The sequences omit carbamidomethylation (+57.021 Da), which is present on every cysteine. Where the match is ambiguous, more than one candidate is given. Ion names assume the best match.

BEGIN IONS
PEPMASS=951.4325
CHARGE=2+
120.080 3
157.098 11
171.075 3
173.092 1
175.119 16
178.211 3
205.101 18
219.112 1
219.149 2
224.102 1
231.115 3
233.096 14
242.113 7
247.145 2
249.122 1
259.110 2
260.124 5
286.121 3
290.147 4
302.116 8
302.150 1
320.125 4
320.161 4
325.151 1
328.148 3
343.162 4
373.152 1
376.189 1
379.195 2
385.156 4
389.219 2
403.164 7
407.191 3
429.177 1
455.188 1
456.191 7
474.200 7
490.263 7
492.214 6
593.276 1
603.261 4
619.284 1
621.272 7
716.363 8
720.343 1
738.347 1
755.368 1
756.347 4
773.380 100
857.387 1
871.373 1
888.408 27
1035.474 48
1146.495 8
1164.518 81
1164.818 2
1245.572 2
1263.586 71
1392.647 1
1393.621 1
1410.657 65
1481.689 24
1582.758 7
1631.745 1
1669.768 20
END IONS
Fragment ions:
mz,ion
175.119,y1 +R
290.147,y2 +D
389.219,y3 +V
490.263,y4 +T
716.363,y6 +PE
773.380,y7 +G
888.408,y8 +D
1035.474,y9 +F
1164.518,y10 +E
1263.586,y11 +V
1410.657,y12 +F
1481.689,y13 +A
1582.758,y14 +T
1669.768,y15 +S
233.096,b2 +TM
320.125,b3 +S
492.214,b5 +TA
738.347,b7 +FV
755.368,y7-H2O
756.347,y7-NH3
871.373,y8-NH3
1146.495,y10-H2O
1245.572,y11-H2O
1392.647,y12-H2O
1393.621,y12-NH3
302.116,b3-H2O
403.164,b4-H2O
474.200,b5-H2O
621.272,b6-H2O
720.343,b7-H2O
205.101,a2
173.092,int(TA)
219.112,int(AF)
219.149,int(FV-CO)
242.113,int(STA-H2O)
247.145,int(FV)
260.124,int(STA)
302.150,int(TAF-H2O)
320.161,int(TAF)
328.148,int(PET)
376.189,int(FVE)
407.191,int(STAF)
120.080,Imm-F
Possible identities:
  TMSTAFVEFDGPETVDR (near certain)
Mods: none | Molecular formula: C82H124N20O30S | Theoretical neutral mass: 1900.8513 Da | Error: -0.4 ppm | Matched intensity: 91% | Bond coverage: 14 of 16 | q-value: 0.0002 | Taxon: Trichoplusia ni | Precursor neutral mass: 1900.850 Da | Order not fixed by the main ion series: T1-M2, P12-E13

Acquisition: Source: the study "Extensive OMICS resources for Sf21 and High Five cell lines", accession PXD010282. Organisms in this study: Spodoptera frugiperda and Trichoplusia ni. Experimental condition: strain: High Five; material: cells; extract: tryptic peptides, high pH reversed-phase prefractionated; method: MaxQuant Andromeda peak list, HCD FTMS. enzyme=trypsin. Charge deconvolution was applied to those fragments whose charge was readable.